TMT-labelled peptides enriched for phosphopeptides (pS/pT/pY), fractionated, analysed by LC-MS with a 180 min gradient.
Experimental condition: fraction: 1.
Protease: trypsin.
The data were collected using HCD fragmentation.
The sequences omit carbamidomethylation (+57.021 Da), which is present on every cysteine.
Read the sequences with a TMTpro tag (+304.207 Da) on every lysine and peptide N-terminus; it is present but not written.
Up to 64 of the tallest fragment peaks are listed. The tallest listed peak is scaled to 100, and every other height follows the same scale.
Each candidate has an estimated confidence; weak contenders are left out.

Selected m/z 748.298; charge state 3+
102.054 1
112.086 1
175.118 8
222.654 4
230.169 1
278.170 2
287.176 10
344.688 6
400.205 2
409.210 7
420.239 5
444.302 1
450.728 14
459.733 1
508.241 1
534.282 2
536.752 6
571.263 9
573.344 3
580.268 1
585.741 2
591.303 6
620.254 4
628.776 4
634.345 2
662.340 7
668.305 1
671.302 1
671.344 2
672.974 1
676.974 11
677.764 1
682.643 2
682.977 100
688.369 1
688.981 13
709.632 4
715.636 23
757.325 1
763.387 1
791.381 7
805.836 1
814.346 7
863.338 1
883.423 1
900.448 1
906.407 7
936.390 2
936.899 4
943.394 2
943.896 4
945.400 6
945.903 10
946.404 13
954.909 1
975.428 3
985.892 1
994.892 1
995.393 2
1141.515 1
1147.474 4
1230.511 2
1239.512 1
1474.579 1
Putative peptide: DNGAEDS[Phospho]GDT[Phospho]EDELRR, almost certain, 99%
Formula: C75[13C]7H134N24[15N]2O43P2
Monoisotopic mass: 2241.8749 Da
Intensity explained: 41%
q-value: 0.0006
Neutral mass: 2241.872 Da
Stretches of unproven order: G8-T10, L14-R15
Interpreted peaks: y1 at 175.118 | y3 at 444.302 | y3^2+ at 222.654 | y4 at 573.344 | y4^2+ at 287.176 | y5 at 688.369 | y5^2+ at 344.688 | y6^2+ at 409.210 | y9^2+ at 585.741 | b1 at 420.239 | b2 at 534.282 | b3 at 591.303 | b4 at 662.340 | b5 at 791.381 | b6 at 906.407 | y4-H2O^2+ at 278.170 | y5-NH3 at 671.344 | y6-H2O^2+ at 400.205 | y7-H3PO4 at 900.448 | y7-H3PO4^2+ at 450.728 | y8-H3PO4^2+ at 508.241 | y9-H3PO4^2+ at 536.752 | y10-H3PO4^2+ at 620.254 | y11-H3PO4^2+ at 677.764 | y15-H3PO4^2+ at 863.338 | b7-H3PO4 at 975.428 | b9-H3PO4 at 1147.474 | b15-H3PO4^2+ at 985.892 | a4 at 634.345 | a5 at 763.387 | prec-H3PO4^3+ at 715.636 | imm E at 102.054 | imm R-NH3 at 112.086